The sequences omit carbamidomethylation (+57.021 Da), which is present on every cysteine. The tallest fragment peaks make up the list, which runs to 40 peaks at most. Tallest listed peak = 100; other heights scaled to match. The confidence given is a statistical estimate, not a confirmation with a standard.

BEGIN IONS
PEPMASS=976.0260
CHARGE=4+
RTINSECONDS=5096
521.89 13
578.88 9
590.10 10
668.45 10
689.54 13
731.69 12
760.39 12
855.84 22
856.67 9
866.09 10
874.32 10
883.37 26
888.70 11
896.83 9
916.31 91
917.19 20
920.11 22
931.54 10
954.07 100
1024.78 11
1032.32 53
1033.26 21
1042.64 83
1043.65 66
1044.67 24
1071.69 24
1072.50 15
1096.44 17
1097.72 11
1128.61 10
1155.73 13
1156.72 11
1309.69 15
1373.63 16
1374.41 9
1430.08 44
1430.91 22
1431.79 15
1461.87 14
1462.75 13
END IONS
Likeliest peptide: LPAVGGNEGVGQVIAVGSSVSALKPGDWVIPANAGLGTWR at M+1 (long shot, 20%) / LPAVGGN[Deamidated]EGVGQVIAVGSSVSALKPGDWVIPANAGLGTWR (long shot, 15%) / LPAVGGNEGVGQ[Deamidated]VIAVGSSVSALKPGDWVIPANAGLGTWR (long shot, 5%)
What each peak is, taking the likeliest candidate:
689.54,y6+
760.39,y7+ +A
874.32,y8+ +N
1042.64,y10+ +PA
521.89,y10++
1155.73,y11+ +I
855.84,y16++
590.10,b13++
1461.87,b16+ +IAV
896.83,b20++
1032.32,b23++ +SAL
1096.44,b24++ +K
1373.63,b29++
1430.08,b30++ +I
1043.65,y10+ 13C
1156.72,y11+ 13C
1462.75,b16+ 13C

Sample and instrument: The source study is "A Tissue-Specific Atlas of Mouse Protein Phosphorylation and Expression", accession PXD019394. Sample origin: Mus musculus. Experimental condition: run type: fraction series; material: brain; extract: whole proteome, in-gel tryptic digest; fraction: 9. The peptides result from digestion with trypsin. These are CID spectra acquired on LTQ Orbitrap. MS2 resolution: low (0.5 m/z tolerance).